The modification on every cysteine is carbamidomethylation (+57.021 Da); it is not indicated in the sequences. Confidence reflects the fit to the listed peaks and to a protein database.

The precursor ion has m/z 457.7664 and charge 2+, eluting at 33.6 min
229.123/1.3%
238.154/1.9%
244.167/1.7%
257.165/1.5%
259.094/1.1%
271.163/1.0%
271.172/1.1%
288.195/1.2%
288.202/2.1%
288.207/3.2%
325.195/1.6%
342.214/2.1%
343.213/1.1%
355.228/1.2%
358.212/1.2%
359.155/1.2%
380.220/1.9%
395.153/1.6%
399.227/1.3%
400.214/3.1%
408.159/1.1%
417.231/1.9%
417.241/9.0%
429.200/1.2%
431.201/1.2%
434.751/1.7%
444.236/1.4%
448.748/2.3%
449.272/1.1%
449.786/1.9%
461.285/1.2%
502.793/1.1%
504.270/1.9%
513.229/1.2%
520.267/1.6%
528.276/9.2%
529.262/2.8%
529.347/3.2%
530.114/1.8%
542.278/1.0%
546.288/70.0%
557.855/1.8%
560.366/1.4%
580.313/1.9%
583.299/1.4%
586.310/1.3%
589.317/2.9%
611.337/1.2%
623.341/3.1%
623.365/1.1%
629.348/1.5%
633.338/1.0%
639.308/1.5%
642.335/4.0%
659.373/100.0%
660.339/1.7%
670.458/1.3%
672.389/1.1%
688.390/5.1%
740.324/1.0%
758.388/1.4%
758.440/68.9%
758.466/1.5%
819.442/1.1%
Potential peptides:
1) GVVLEELR | secure
Modifications: none
Formula: C40H71N11O13
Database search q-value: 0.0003
Assigned peaks: 238.154 is b3-H2O; 259.094 is int EE; 288.202 is y2; 400.214 is y3-NH3; 417.241 is y3; 528.276 is y4-H2O; 529.262 is y4-NH3; 546.288 is y4; 659.373 is y5; 758.440 is y6

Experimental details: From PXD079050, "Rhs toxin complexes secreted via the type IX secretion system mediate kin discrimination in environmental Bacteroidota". Taxonomy: Chryseobacterium nematophagum. Conditions of this sample: material: culture supernatant (secreted proteins); genotype: wild type; time: overnight culture; extract: TCA precipitation. Digest: trypsin. The mass spectrometer used for acquisition was timsTOF HT.